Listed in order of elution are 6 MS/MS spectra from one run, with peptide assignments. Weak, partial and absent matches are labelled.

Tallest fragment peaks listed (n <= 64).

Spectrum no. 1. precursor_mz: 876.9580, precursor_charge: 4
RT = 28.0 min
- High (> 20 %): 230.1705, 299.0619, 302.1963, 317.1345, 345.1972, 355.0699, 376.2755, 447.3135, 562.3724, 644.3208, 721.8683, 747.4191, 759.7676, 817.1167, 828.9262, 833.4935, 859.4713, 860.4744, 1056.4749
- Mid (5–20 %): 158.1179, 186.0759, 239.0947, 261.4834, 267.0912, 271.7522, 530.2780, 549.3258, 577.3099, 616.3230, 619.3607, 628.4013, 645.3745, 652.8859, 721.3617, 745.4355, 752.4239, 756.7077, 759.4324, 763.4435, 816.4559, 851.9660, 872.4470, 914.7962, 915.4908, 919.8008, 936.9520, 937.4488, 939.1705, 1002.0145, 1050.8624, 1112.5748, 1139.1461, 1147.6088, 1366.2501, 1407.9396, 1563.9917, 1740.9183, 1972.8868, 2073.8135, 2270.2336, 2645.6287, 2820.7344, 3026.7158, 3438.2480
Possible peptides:
- (tmt)-DANNPAEN(deam)GDAK(tmt)TDQAQK(tmt)AEGAGDAK(tmt) with an M+1 precursor	90%
PTMs: a TMT 6/10/11-plex tag on the N-terminus, deamidation on N8, a TMT 6/10/11-plex tag on K12, a TMT 6/10/11-plex tag on K18 and a TMT 6/10/11-plex tag on K26
Order not shown by the fragments: A2-N3, P5-N8, G9-D10, A11-D14, A16-Q17, K18-E20, G21-A22, G23-D24
Peak identities: 230.1705 whole tag | 345.1972 b1 | 376.2755 y1 | 447.3135 y2 | 530.2780 b3 | 616.3230 a4 | 619.3607 y4 | 628.4013 internal-AQK(tmt)A | 644.3208 b4 | 645.3745 internal-DAK(tmt)T | 652.8859 y9^2 | 747.4191 y6 | 752.4239 y11^2 | 759.4324 y16^3 | 759.7676 y16^3 M+1 | 816.4559 y12^2 | 872.4470 prec-NH3^4 | 915.4908 y14-H2O^2 | 919.8008 b20^3 | 936.9520 b14^2 | 937.4488 b14^2 M+1 | 1056.4749 b8

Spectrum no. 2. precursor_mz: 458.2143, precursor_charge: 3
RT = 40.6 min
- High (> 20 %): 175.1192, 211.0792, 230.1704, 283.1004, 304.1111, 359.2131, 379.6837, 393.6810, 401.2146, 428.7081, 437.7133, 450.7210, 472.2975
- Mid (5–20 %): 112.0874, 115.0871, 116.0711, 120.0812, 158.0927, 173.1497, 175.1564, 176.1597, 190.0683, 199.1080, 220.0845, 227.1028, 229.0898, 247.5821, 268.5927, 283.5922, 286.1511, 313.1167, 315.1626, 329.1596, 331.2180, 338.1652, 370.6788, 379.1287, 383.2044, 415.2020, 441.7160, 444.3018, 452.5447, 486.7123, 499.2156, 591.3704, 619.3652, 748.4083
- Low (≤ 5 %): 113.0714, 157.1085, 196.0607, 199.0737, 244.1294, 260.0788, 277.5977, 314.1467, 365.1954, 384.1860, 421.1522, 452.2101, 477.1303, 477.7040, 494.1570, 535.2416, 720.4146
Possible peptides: no peptide assigned

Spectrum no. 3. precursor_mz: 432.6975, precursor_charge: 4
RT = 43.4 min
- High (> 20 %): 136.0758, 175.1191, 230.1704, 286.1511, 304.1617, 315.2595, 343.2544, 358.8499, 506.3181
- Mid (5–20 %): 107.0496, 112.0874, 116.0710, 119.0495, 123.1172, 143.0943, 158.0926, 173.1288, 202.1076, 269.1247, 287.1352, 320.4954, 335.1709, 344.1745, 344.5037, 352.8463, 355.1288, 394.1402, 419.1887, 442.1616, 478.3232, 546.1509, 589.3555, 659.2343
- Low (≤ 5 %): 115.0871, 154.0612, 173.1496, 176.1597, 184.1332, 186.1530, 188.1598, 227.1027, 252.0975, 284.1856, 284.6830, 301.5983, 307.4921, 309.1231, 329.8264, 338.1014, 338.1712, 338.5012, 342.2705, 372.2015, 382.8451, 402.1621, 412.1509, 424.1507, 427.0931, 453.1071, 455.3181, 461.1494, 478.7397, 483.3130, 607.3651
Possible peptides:
- (tmt)-IYTSIGEDYDER with a calcium ion in place of two protons (+37.947 Da); the site is not settled	90%
Peak identities: 112.0874 imm R-NH3 | 136.0758 imm Y | 158.0926 y1-NH3 | 175.1191 y1 | 230.1704 whole tag | 286.1511 y2-H2O | 287.1352 y2-NH3 | 304.1617 y2 | 315.2595 a1 | 343.2544 b1 | 402.1621 y3-NH3 | 419.1887 y3 | 461.1494 y7^2 | 478.3232 a2 | 506.3181 b2 | 589.3555 b3-H2O | 607.3651 b3

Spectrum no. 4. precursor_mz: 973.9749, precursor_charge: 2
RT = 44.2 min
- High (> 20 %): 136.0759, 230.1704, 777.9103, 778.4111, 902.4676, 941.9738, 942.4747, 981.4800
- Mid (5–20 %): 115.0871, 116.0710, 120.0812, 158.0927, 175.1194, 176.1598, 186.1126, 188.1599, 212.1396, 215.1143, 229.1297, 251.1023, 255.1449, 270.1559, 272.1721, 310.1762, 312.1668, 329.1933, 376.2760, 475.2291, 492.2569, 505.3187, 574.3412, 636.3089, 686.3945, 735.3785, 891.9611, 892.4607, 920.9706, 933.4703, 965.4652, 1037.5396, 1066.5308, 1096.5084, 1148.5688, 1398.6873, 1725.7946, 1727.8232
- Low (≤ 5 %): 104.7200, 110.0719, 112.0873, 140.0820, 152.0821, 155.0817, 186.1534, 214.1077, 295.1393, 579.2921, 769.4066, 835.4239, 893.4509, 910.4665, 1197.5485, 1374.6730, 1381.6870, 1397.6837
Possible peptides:
- (tmt)-IDK(succ)TDYM(ox)VGSYGPR	85%
- none of these	15%
PTMs: a TMT 6/10/11-plex tag on the N-terminus, succinylation on K3 and oxidation on M7
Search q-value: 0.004
Order not shown by the fragments: I1-K3, T4-D5, Y6-M7
Peak identities: 112.0873 imm R-NH3 | 136.0759 imm Y | 158.0927 y1-NH3 | 175.1194 y1 | 230.1704 whole tag | 255.1449 y2-NH3 | 272.1721 y2 | 312.1668 y3-NH3 | 329.1933 y3 | 475.2291 y4-NH3 | 492.2569 y4 | 579.2921 y5 | 636.3089 y6 | 686.3945 b3 | 735.3785 y7 | 902.4676 b5 | 941.9738 prec-CH4SO^2 | 942.4747 prec-CH4SO^2 M+1 | 965.4652 prec-NH3^2 | 981.4800 y9-CH4SO | 1096.5084 y10-CH4SO | 1148.5688 b7-CH4SO | 1197.5485 y11-CH4SO

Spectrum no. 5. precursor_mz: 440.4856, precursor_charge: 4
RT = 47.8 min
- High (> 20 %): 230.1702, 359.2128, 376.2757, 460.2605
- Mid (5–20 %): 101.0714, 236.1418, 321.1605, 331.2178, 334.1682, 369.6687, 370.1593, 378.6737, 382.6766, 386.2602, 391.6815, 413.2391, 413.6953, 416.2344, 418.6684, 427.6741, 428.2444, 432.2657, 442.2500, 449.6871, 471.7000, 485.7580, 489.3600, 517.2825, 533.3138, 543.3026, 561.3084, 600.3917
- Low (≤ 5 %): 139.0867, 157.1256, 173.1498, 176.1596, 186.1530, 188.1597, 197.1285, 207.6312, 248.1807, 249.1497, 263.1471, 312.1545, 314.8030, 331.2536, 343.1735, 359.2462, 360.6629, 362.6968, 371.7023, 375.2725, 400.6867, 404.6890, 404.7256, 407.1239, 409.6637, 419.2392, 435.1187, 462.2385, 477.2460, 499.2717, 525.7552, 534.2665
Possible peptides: no reliable match

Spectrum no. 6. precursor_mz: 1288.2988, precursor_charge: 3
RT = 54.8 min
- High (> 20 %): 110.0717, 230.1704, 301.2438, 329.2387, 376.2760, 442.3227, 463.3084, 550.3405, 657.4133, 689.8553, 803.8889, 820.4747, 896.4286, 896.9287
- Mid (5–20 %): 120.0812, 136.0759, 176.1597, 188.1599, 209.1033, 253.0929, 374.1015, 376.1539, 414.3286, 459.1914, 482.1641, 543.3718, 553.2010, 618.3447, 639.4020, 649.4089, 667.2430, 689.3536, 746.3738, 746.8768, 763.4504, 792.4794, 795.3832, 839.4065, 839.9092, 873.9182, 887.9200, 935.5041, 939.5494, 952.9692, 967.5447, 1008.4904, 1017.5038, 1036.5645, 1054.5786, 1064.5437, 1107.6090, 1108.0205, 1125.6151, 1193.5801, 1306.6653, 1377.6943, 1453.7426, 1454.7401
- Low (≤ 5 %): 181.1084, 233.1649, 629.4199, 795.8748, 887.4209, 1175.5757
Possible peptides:
- (tmt)-VITNYFSAHDNDANLQM(ox)DIFLEEDGNVSSK(tmt) with an M+2 precursor	98%
PTMs: a TMT 6/10/11-plex tag on the N-terminus, oxidation on M17 and a TMT 6/10/11-plex tag on K30
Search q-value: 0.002
Order not shown by the fragments: H9-D10, Q16-I19, D24-G25
Peak identities: 110.0717 imm H | 120.0812 imm F | 136.0759 imm Y | 181.1084 internal-AH-CO | 209.1033 internal-AH | 230.1704 whole tag | 253.0929 internal-HD | 301.2438 a1 | 329.2387 b1 | 376.1539 internal-M(ox)DI | 376.2760 y1 | 414.3286 a2 | 442.3227 b2 | 463.3084 y2 | 482.1641 internal-HDND | 543.3718 b3 | 550.3405 y3 | 629.4199 a4 | 639.4020 b4-H2O | 649.4089 y4 | 657.4133 b4 | 689.3536 b10^2 | 689.8553 b10^2 M+1 | 746.3738 b11^2 | 746.8768 b11^2 M+1 | 763.4504 y5 | 792.4794 a5 | 795.3832 b12-NH3^2 | 803.8889 b12^2 | 820.4747 b5 | 839.4065 b13^2 | 839.9092 b13^2 M+1 | 887.4209 b14-H2O^2 | 887.9200 b14-NH3^2 | 896.4286 b14^2 | 896.9287 b14^2 M+1 | 935.5041 y7 | 939.5494 a6 | 952.9692 b15^2 | 967.5447 b6 | 1008.4904 b16-NH3^2 | 1036.5645 b7-H2O | 1054.5786 b7 | 1064.5437 y8 | 1107.6090 b8-H2O | 1125.6151 b8 | 1175.5757 y9-H2O | 1193.5801 y9 | 1306.6653 y10 | 1377.6943 b10 | 1453.7426 y11 | 1454.7401 y11 M+1

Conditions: Sample species: Mus musculus. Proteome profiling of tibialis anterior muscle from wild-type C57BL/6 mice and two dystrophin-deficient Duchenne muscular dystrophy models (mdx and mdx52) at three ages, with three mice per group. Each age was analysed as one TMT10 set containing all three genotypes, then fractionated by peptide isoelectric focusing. Sample details: strain: C57BL/6 background; material: tibialis anterior muscle; health: mixed: healthy and Duchenne muscular dystrophy models; multiplexed genotypes: wild type, mdx, mdx52 (3 mice each); fraction: IEF fraction 15. Protease for the digest: trypsin. Measured on Q Exactive (HCD).